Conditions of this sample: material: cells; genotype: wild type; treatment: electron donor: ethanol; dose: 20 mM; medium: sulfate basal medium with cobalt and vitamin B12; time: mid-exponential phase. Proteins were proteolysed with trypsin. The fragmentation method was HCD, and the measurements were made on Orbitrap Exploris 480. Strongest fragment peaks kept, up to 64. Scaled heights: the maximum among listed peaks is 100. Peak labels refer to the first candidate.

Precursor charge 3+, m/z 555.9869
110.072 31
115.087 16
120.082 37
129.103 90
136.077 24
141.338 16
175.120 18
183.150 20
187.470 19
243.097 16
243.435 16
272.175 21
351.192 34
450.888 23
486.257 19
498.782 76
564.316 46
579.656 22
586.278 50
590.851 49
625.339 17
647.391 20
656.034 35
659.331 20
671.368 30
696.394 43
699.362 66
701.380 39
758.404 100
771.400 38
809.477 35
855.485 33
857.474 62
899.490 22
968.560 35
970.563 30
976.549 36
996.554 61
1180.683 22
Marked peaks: Imm-H (110.072); Imm-F (120.082); y1 (175.120); y5++ (351.192); b4 (486.257); y4 (564.316); y10++ (590.851); b11++ (625.339); y11++ (647.391); b6 (696.394); y5 (701.380); y6 (758.404); b7 (809.477); y7 (857.474); y8 (970.563); y10 (1180.683)
Candidate: KEDLPLLVGHFLER, probability 0.99
Mass error: +8.3 ppm
Intensity explained: 43%
From protein: Sigma-54-dependent Fis family transcriptional regulator (C3Y92_04970, A0A4P6HHX0)
Position in protein: 317-330
Measured neutral mass: 1664.939 Da